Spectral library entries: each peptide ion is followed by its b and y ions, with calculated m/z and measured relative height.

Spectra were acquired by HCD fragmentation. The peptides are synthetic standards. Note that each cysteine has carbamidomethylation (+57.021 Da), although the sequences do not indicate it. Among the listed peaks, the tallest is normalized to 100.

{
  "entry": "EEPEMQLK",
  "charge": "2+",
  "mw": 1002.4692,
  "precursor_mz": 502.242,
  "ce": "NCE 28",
  "mass_to_charge": [874.434, 745.391, 648.339, 519.296, 388.255, 373.199, 260.197, 259.092, 147.113],
  "i": [1, 38, 7, 10, 3, 100, 3, 8, 3],
  "ion": ["y7", "y6", "y5", "y4", "y3", "y6(2+)", "y2", "b2", "y1"]
}

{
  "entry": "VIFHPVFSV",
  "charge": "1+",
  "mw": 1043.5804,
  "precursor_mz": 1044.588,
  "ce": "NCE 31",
  "mass_to_charge": [945.519, 927.509, 840.477, 832.435, 693.408, 685.367, 594.340, 548.308, 497.287, 451.255, 360.228, 352.187, 213.160, 205.118],
  "i": [5, 8, 20, 11, 33, 21, 17, 59, 100, 1, 8, 18, 13, 4],
  "ion": ["y8", "b8", "b7", "y7", "b6", "y6", "b5", "y5", "b4", "y4", "b3", "y3", "b2", "y2"]
}

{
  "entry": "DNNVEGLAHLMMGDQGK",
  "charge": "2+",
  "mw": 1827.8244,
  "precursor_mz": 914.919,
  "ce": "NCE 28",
  "mass_to_charge": [1625.705, 1497.646, 1485.719, 1386.650, 1382.619, 1325.598, 1257.608, 1200.586, 1194.557, 1087.502, 1063.517, 1016.465, 950.433, 879.406, 857.406, 841.867, 813.374, 813.356, 800.385, 766.322, 743.363, 742.337, 693.829, 635.282, 572.231, 544.255, 508.736, 504.241, 447.220, 443.188, 344.120, 332.193, 230.077, 204.134, 147.113],
  "i": [6, 21, 3, 60, 3, 18, 72, 10, 25, 81, 39, 73, 27, 55, 29, 3, 18, 18, 18, 64, 25, 14, 22, 67, 15, 9, 2, 55, 15, 68, 100, 61, 67, 40, 24],
  "ion": ["b15", "b14", "y14", "y13", "b13", "b12", "y12", "y11", "b11", "y10", "b10", "y9", "b9", "y8", "y16(2+)", "b16(2+)", "b8", "b15(2+)", "y15(2+)", "y7", "y14(2+)", "b7", "y13(2+)", "y6", "b5", "y10(2+)", "y9(2+)", "y5", "y4", "b4", "b3", "y3", "b2", "y2", "y1"]
}

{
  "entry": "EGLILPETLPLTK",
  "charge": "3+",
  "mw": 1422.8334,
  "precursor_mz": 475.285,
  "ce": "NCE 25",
  "mass_to_charge": [898.524, 853.467, 801.472, 672.429, 571.381, 526.324, 506.308, 458.297, 449.766, 413.239, 300.155, 229.652, 147.113],
  "i": [30, 24, 14, 33, 14, 67, 20, 81, 100, 70, 51, 62, 13],
  "ion": ["y8", "b8", "y7", "y6", "y5", "b5", "y9(2+)", "y4", "y8(2+)", "b4", "b3", "y4(2+)", "y1"]
}

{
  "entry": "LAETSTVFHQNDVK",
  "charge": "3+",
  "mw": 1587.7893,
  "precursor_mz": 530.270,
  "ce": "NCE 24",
  "mass_to_charge": [986.505, 887.437, 740.369, 738.360, 702.841, 672.315, 638.320, 603.310, 603.298, 587.796, 544.280, 502.251, 493.756, 444.222, 415.219, 314.171, 246.181, 185.128, 147.113],
  "i": [2, 7, 2, 70, 100, 4, 35, 4, 4, 15, 5, 2, 5, 3, 2, 7, 20, 43, 8],
  "ion": ["y8", "y7", "y6", "y13(2+)", "y12(2+)", "b12(2+)", "y11(2+)", "y5", "b6", "y10(2+)", "y9(2+)", "b5", "y8(2+)", "y7(2+)", "b4", "b3", "y2", "b2", "y1"]
}

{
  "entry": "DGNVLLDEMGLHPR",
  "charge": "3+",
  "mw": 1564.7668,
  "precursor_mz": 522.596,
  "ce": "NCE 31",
  "mass_to_charge": [1067.530, 954.446, 839.419, 710.377, 697.366, 640.345, 612.335, 590.811, 579.336, 534.269, 499.251, 477.727, 420.213, 409.231, 386.167, 355.692, 290.172, 287.099, 272.172, 175.119, 173.056],
  "i": [26, 83, 36, 50, 4, 23, 4, 88, 79, 100, 4, 56, 14, 46, 23, 10, 2, 99, 71, 19, 26],
  "ion": ["y9", "y8", "y7", "y6", "y12(2+)", "y11(2+)", "b6", "y10(2+)", "y5", "y9(2+)", "b5", "y8(2+)", "y7(2+)", "y3", "b4", "y6(2+)", "y5(2+)", "b3", "y2", "y1", "b2"]
}

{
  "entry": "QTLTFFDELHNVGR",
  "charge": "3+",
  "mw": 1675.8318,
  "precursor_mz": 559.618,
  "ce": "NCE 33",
  "mass_to_charge": [1334.649, 1233.601, 1086.533, 939.464, 824.437, 774.894, 724.370, 695.395, 673.822, 667.828, 617.304, 582.311, 543.770, 470.236, 445.252, 444.245, 412.722, 348.201, 343.198, 331.209, 291.659, 232.140, 230.114, 175.119],
  "i": [3, 7, 27, 37, 20, 3, 18, 30, 1, 52, 78, 92, 100, 35, 70, 1, 16, 19, 2, 18, 48, 20, 14, 9],
  "ion": ["y11", "y10", "y9", "y8", "y7", "y13(2+)", "y12(2+)", "y6", "b11(2+)", "y11(2+)", "y10(2+)", "y5", "y9(2+)", "y8(2+)", "y4", "b4", "y7(2+)", "y6(2+)", "b3", "y3", "y5(2+)", "y2", "b2", "y1"]
}

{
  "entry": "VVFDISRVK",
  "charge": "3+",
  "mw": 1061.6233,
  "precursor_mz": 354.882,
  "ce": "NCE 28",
  "mass_to_charge": [864.494, 817.457, 717.425, 602.398, 489.314, 482.285, 461.239, 432.751, 402.282, 359.216, 301.703, 246.181, 199.144, 147.113],
  "i": [19, 1, 100, 69, 53, 8, 1, 41, 4, 11, 12, 2, 13, 4],
  "ion": ["y7", "b7", "y6", "y5", "y4", "y8(2+)", "b4", "y7(2+)", "y3", "y6(2+)", "y5(2+)", "y2", "b2", "y1"]
}

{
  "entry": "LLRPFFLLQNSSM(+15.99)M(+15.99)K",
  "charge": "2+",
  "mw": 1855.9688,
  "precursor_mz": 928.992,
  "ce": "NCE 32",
  "mass_to_charge": [1563.835, 1474.707, 1416.800, 1329.768, 1242.736, 1128.693, 1083.517, 1000.634, 970.433, 887.550, 872.450, 857.349, 815.908, 774.466, 665.388, 627.398, 621.872, 615.248, 564.850, 528.216, 500.821, 444.279, 441.184, 429.178, 383.277, 294.148, 227.175, 147.113],
  "i": [9, 8, 24, 26, 35, 51, 4, 69, 6, 56, 5, 10, 6, 28, 7, 13, 7, 8, 10, 11, 6, 4, 16, 4, 100, 49, 8, 26],
  "ion": ["b13", "y12", "b12", "b11", "b10", "b9", "y9", "b8", "y8", "b7", "y14(2+)", "y7", "y13(2+)", "b6", "b11(2+)", "b5", "b10(2+)", "y5", "b9(2+)", "y4", "b8(2+)", "b7(2+)", "y3", "y7(2+)", "b3", "y2", "b2", "y1"]
}

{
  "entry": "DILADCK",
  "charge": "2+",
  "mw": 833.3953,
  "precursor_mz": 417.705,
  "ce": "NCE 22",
  "mass_to_charge": [719.376, 606.292, 528.266, 493.208, 422.170, 413.239, 360.191, 342.202, 307.143, 303.649, 229.118, 147.113],
  "i": [1, 100, 1, 33, 8, 1, 1, 5, 12, 9, 33, 1],
  "ion": ["y6", "y5", "b5", "y4", "y3", "b4", "y6(2+)", "b3", "y2", "y5(2+)", "b2", "y1"]
}